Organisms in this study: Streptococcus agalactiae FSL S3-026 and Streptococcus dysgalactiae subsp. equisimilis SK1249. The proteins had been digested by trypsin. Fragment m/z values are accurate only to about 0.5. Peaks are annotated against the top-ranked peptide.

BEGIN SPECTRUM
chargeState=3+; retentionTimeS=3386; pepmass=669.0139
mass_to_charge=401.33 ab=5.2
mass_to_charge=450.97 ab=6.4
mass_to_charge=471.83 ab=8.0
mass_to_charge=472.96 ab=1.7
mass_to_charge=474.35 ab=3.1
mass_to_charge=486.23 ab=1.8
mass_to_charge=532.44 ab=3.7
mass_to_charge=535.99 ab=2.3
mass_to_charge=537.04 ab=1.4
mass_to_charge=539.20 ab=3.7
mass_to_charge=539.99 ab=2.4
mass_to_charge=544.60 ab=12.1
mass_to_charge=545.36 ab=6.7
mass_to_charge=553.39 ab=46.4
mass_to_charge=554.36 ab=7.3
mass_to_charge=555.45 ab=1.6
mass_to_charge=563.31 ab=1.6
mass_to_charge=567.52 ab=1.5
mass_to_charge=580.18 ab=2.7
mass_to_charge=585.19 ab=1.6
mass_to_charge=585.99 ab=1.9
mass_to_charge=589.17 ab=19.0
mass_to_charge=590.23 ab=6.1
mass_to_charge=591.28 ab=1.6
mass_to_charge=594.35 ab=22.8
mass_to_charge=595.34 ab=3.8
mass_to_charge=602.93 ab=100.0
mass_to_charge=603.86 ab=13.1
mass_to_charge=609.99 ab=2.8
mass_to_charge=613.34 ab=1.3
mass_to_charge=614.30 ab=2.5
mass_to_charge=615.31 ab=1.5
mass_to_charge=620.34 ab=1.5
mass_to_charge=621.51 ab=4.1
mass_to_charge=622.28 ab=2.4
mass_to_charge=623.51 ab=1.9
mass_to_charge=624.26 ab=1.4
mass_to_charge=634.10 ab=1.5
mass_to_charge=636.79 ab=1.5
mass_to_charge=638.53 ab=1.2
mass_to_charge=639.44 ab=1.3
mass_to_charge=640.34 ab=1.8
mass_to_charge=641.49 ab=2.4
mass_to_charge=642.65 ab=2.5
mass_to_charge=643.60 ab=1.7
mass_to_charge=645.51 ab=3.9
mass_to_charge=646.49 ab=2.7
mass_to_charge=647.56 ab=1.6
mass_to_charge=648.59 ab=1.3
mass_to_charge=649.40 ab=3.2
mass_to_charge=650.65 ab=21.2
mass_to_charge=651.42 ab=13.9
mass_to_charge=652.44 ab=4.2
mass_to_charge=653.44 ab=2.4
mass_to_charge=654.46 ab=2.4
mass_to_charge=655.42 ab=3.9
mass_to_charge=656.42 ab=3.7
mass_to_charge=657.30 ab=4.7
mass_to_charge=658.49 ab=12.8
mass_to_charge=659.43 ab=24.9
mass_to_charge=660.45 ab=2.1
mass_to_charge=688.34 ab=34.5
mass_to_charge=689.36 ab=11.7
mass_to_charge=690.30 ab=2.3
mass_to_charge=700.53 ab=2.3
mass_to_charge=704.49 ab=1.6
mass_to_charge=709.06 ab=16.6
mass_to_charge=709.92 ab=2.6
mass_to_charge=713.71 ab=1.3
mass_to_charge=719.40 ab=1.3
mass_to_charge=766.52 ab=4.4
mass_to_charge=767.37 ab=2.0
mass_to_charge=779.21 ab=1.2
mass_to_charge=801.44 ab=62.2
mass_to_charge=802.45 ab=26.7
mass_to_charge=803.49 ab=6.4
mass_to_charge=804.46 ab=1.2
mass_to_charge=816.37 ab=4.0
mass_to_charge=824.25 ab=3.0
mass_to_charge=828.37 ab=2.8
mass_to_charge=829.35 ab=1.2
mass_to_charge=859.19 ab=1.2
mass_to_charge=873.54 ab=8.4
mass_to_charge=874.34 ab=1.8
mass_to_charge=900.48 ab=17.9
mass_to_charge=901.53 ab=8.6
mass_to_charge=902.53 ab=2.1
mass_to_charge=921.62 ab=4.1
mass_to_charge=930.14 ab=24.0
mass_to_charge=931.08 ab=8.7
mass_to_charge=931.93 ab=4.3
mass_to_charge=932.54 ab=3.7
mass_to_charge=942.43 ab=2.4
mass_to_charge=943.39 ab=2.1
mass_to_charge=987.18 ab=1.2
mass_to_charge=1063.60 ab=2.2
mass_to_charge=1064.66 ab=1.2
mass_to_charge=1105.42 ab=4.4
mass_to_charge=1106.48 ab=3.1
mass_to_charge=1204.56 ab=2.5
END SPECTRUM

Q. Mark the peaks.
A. y4 474.35, y6 688.34, y7 801.44, y8 900.48, y9 1063.60, y9++ 532.44, b6 614.30, b8 828.37, b9 942.43, b9++ 471.83, b10 1105.42, b10++ 553.39, b11 1204.56, b11++ 602.93, b12++ 659.43, b13++ 709.06, b14++ 766.52, b16++ 873.54, b17++ 930.14, b10-H2O++ or b10-NH3++ 544.60, y5 or y10++ 589.17, b12-H2O++ or b12-NH3++ 650.65, y6 isotope 689.36, y7 isotope 802.45, b8 isotope 829.35, y8 isotope 901.53, y9 isotope 1064.66, b10 isotope 1106.48

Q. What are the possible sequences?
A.
#1 AADNNKDVNYVIVDDVIK: 0.99

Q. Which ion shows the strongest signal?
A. Assignment for m/z 602.93: b11++, i.e. the first 11 residues (AADNNKDVNYV), charge 2+.

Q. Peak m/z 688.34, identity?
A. The peak at m/z 688.34 is assigned to y6, which represents the last 6 residues (VDDVIK), charge 1+.